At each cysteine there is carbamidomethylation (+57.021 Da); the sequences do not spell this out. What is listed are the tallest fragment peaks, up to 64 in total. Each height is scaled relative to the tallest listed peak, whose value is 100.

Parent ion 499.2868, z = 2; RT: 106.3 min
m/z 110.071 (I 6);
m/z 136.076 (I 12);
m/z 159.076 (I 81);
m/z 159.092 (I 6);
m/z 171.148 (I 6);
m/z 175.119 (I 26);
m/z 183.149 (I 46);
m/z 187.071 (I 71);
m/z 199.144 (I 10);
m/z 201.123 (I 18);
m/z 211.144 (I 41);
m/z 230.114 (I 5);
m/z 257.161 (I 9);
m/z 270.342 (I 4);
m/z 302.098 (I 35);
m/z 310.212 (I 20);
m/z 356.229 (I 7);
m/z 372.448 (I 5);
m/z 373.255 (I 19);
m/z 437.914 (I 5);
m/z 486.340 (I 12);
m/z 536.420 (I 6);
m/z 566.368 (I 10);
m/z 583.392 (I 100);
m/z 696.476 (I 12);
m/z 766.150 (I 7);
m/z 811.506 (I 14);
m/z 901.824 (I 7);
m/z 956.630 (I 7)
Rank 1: DADIPIVVR
Posterior probability: 99%
Molecular formula: C44H76N12O14
Precursor error: -1.4 ppm
Explained intensity: 85%
Protein's organism: Mytilus galloprovincialis
Precursor neutral mass: 996.559 Da
Ion assignments: 175.119 = y1 | 373.255 = y3 | 486.340 = y4 | 583.392 = y5 | 696.476 = y6 | 811.506 = y7 | 187.071 = b2 | 302.098 = b3 | 257.161 = y2-NH3 | 356.229 = y3-NH3 | 566.368 = y5-NH3 | 159.076 = a2 | 171.148 = internal VV-CO | 183.149 = internal IP-CO | 199.144 = internal VV | 211.144 = internal IP | 310.212 = internal PIV

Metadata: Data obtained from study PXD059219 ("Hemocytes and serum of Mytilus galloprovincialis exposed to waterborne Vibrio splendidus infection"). The biological source of the sample is Mytilus galloprovincialis. Hemolymph pools centrifuged into hemocytes and serum; urea/thiourea/CHAPS lysis, acetone precipitation, TCEP/IAA, trypsin digestion; TMT-10plex labelling (5 control, 5 infected), high-pH reversed-phase fractionation into 8 fractions; nanoLC-MS/MS on LTQ-Orbitrap Elite. The sample: run type: fraction series; material: hemocytes; tmt mix: 5 control and 5 Vibrio splendidus infected pools; fraction: high pH fraction 1. Enzyme used for proteolysis: trypsin. The measurements were made on LTQ Orbitrap Elite.